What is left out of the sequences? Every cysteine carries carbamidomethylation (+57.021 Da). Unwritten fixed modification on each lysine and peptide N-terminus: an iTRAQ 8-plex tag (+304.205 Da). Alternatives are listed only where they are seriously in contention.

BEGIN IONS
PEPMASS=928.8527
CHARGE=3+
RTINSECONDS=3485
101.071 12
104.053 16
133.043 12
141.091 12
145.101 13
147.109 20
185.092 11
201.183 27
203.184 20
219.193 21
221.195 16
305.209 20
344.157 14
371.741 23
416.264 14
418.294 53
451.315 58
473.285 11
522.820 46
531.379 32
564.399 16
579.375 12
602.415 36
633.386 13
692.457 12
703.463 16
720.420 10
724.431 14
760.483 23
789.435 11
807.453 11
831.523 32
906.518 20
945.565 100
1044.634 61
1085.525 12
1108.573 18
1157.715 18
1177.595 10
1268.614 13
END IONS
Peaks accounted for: imm M at 104.053, imm C(cam) at 133.043, internal-TGAN at 344.157, b1 at 418.294, y1 at 451.315, b2 at 531.379, y2 at 564.399, b3 at 602.415, b4 at 703.463, y3 at 724.431, b5 at 760.483, b6 at 831.523, b7 at 945.565, b8 at 1044.634, y6 at 1085.525, b9 at 1157.715
ID: ILATGANVILTTGGIDDMCLK
Reliability: firm, 99%
Calculated mass: 2783.5386 Da
Explained intensity: 57%
Cleavages seen: 13 of 20
Observed mass: 2783.536 Da

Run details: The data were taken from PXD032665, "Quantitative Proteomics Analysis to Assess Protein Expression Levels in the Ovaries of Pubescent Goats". Biological source: Capra hircus. The sample: strain: Anhui white goat; material: ovary; itraq mix: prepubertal and pubertal ovaries. The peptides come from proteins digested with trypsin. Mass spectrometer: Q Exactive HF.